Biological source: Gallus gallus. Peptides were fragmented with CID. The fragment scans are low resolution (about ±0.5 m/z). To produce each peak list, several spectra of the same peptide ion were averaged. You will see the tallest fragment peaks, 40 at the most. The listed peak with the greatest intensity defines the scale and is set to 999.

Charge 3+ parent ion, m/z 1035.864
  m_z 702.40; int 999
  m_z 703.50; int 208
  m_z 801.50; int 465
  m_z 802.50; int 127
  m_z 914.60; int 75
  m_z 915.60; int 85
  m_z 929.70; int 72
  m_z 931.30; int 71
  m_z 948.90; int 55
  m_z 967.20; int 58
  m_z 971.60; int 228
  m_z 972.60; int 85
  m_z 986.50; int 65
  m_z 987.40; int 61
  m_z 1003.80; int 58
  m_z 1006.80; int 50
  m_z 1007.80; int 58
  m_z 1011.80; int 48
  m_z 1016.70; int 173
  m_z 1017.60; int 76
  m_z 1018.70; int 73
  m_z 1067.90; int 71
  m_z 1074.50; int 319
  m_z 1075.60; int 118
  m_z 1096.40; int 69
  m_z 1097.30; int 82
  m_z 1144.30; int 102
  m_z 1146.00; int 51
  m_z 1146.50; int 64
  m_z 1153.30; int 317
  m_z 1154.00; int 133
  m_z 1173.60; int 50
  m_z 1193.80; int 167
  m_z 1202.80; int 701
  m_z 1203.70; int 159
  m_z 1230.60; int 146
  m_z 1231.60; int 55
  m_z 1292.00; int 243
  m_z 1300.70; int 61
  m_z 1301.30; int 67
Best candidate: IMKGEADAVALDGGLVYTAGVCGLVPVMAER, 0.90
Calculated monoisotopic mass: 3104.5708 Da
Matched intensity: 78%
Backbone bonds with an ion: 9 of 30
Order not fixed by the main ion series: I1-V9, L11-A19, P26-R31
Peak annotations:
702.40 y6
703.50 y6 M+1
801.50 y7
802.50 y7 M+1
914.60 y8
915.60 b9
967.20 b20²⁺
971.60 y9
972.60 y9 M+1
986.50 b10
1016.70 b21²⁺
1074.50 y10
1075.60 y10 M+1
1144.30 b24-H2O²⁺
1153.30 b24²⁺
1173.60 y11
1193.80 b25-H2O²⁺
1202.80 b25²⁺
1230.60 y12
1231.60 y12 M+1
1292.00 b27-H2O²⁺